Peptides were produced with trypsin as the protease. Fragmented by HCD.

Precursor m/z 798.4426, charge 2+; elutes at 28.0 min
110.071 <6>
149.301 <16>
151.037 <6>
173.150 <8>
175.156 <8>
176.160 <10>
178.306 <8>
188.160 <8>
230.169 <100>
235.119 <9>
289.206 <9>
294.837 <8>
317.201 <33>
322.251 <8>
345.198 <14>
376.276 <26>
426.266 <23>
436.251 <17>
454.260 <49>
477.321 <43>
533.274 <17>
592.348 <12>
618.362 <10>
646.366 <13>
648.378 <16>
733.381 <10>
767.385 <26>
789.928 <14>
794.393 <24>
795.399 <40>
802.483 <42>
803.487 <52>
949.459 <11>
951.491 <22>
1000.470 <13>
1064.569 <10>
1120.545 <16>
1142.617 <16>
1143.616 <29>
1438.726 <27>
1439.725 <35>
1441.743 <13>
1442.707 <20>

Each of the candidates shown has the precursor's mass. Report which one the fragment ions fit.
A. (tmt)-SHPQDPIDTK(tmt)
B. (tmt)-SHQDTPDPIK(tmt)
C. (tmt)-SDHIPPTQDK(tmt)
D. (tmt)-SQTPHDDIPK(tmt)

Which one? A, (tmt)-SHPQDPIDTK(tmt). Looking at matched b and y ions, we get 8 for A, 4 for B, 2 for C and 2 for D.

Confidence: 99%
Assigned peaks:
376.276 y1
477.321 y2
592.348 y3
802.483 y5
1142.617 y8
317.201 b1
454.260 b2
794.393 b5
436.251 b2-H2O
289.206 a1
426.266 a2
789.928 parent-NH3²⁺
110.071 imm(H)
230.169 cleaved tag
Likely co-fragmented peptide: (tmt)-DTSLSSEGNTK(tmt) (2+, m/z 798.93): b3 533.274, b7 949.459, y7 951.491, y8 1064.569